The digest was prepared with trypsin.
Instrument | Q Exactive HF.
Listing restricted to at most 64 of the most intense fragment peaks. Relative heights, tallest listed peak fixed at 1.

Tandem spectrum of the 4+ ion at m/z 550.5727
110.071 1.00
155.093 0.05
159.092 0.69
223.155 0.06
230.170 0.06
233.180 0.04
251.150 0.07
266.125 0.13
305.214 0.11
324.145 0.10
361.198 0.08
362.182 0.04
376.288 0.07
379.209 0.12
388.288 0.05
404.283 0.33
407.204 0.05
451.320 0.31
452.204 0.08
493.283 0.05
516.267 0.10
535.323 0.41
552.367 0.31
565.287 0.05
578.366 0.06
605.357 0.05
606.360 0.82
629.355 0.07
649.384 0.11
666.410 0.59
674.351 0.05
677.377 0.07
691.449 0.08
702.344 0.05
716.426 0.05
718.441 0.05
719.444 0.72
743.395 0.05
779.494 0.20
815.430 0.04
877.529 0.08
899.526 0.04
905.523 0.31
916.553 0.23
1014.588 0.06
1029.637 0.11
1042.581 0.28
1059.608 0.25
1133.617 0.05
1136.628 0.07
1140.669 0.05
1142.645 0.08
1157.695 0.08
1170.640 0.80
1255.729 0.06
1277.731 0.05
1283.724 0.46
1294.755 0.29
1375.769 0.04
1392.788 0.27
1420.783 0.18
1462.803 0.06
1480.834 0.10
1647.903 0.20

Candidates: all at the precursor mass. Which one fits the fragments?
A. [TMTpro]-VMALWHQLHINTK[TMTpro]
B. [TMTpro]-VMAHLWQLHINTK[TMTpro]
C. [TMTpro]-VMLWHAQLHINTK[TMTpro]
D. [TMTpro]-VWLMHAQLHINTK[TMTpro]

The peptide is [TMTpro]-VMALWHQLHINTK[TMTpro] (A).

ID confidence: very strong, 99%
Identified fragments: imm. H at 110.071; imm. W at 159.092; int. LH-CO at 223.155; int. LH at 251.150; int. HQ at 266.125; cleaved tag at 305.214; int. WH at 324.145; a1 at 376.288; int. HQL at 379.209; b1 at 404.283; y1 at 451.320; int. WHQ at 452.204; int. HQLH at 516.267; b2 at 535.323; y2 at 552.367; int. LWHQ at 565.287; a3 at 578.366; b3 at 606.360; y3-NH3 at 649.384; y3 at 666.410; a4 at 691.449; b4 at 719.444; y4 at 779.494; a5 at 877.529; y5-NH3 at 899.526; b5 at 905.523; y5 at 916.553; a6 at 1014.588; y6 at 1029.637; b6 at 1042.581; y7-NH3 at 1140.669; a7 at 1142.645; y7 at 1157.695; b7 at 1170.640; a8 at 1255.729; y8-NH3 at 1277.731; b8 at 1283.724; y8 at 1294.755; a9 at 1392.788; b9 at 1420.783; y9 at 1480.834; b11 at 1647.903